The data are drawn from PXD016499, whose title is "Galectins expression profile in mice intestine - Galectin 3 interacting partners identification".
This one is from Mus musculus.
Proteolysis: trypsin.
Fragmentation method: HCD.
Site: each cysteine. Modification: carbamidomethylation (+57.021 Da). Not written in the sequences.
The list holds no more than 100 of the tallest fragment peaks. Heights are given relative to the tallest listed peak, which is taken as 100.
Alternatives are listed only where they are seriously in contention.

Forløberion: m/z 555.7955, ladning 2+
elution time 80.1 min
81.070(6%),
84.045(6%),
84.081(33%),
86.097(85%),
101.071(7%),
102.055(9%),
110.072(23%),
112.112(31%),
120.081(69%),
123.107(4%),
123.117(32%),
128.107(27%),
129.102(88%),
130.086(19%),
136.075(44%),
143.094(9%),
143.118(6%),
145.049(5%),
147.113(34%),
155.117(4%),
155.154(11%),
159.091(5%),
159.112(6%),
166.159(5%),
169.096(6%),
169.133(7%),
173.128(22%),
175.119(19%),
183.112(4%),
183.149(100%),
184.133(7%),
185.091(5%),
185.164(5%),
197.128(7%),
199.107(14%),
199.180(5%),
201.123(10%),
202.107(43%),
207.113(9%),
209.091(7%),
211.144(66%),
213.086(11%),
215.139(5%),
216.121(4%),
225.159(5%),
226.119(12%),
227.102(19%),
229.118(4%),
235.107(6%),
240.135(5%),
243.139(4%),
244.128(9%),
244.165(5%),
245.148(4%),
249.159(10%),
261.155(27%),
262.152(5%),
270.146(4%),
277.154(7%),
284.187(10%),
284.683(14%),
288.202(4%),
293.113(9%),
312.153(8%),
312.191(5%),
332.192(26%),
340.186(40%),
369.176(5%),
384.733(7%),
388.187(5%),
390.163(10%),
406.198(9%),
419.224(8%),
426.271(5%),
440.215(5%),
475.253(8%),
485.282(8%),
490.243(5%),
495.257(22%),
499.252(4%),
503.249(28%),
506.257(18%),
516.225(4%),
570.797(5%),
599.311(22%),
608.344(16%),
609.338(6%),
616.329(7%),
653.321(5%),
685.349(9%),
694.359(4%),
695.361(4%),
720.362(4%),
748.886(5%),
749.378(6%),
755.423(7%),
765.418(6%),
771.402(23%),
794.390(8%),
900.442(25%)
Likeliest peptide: (+26.02)-LAEYLYANK [90%]
Modifications: an acetaldehyde adduct on the N-terminus
Monoisotopic mass: 1109.5757 Da
Mass error: +0.7 ppm
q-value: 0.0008
Protein: NAD-dependent malic enzyme, mitochondrial (Me2, Q99KE1)
Position in protein: 530-538
Observed mass: 1109.576 Da
Order not shown by the fragments: L1-A2
Peak labels: {"a(2)": 183.149, "y(1)-H2O": 129.102, "immonium L/I": 86.097, "b(2)": 211.144, "immonium Y": 136.075, "b(3)": 340.186, "y(1)": 147.113, "immonium K-NH3": 84.081, "a(1)": 112.112, "b(4)": 503.249, "y(2)": 261.155, "y(3)": 332.192, "y(7)": 900.442, "y(6)": 771.402, "y(4)": 495.257, "y(1)-NH3": 130.086, "y(5)": 608.344, "YL-CO internal": 249.159, "EYL internal": 406.198, "EY internal": 293.113, "YA-CO internal": 207.113, "immonium E": 102.055, "y(2)-NH3": 244.128, "a(4)": 475.253, "YL internal": 277.154, "b(5)": 616.329, "YA internal": 235.107, "immonium E-H2O": 84.045, "EYL-H2O internal": 388.187, "YLY internal": 440.215, "a(3)": 312.191}